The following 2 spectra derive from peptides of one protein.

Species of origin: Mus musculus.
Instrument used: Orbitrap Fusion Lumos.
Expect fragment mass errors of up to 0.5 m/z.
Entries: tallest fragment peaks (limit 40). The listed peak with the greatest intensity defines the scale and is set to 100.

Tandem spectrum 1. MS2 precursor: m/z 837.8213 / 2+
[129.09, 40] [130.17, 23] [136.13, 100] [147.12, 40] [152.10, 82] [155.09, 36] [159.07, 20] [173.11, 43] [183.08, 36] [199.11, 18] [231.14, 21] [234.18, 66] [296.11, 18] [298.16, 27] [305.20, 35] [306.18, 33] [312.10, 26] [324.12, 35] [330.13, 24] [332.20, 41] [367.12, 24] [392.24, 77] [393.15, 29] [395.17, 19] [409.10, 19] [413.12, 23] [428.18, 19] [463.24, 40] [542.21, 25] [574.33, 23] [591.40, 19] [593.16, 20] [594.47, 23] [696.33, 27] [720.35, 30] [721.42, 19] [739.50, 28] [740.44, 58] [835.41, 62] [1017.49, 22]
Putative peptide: EADDES(ph)LDEQASASK (99%)
Fragment ions:
y1 147.12
y2 234.18
y3 305.20
y4 392.24
y5 463.24
y6 591.40
y7 720.35
y8 835.41
y1-18 129.09
y6-17 574.33
y10-98 1017.49
b2-18 183.08
b3-18 298.16
b4-18 413.12
b5-18 542.21
a2 173.11

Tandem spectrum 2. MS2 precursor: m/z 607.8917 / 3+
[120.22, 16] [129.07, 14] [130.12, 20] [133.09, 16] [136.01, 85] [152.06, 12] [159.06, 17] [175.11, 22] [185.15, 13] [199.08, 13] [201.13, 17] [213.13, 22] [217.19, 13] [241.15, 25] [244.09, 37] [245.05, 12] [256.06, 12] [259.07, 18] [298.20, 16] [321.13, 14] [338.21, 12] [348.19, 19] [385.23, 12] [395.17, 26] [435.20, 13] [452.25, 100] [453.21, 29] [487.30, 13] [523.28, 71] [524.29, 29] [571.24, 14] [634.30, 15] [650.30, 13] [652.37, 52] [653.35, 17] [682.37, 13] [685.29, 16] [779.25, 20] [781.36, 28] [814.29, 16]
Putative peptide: DQWGS(ph)EEEEEAGGYR (99%)
Fragment ions:
y1 175.11
y2 338.21
y3 395.17
y4 452.25
y5 523.28
y6 652.37
y7 781.36
b2 244.09
b4 487.30
b10^2 650.30
y2-17 321.13
y4-17 435.20
y6-18 634.30
b6-98 685.29
b7-98 814.29
immonium Y 136.01
immonium W 159.06
y4 M+1 453.21
y5 M+1 524.29
y6 M+1 653.35

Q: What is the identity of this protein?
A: Cdc42 effector protein 4 (Cdc42ep4, Q9JM96).

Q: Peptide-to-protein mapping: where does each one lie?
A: EADDESLDEQASASK (59-73), DQWGSEEEEEAGGYR (219-233).

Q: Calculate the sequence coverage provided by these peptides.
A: A total of 30 of 349 residues (9%).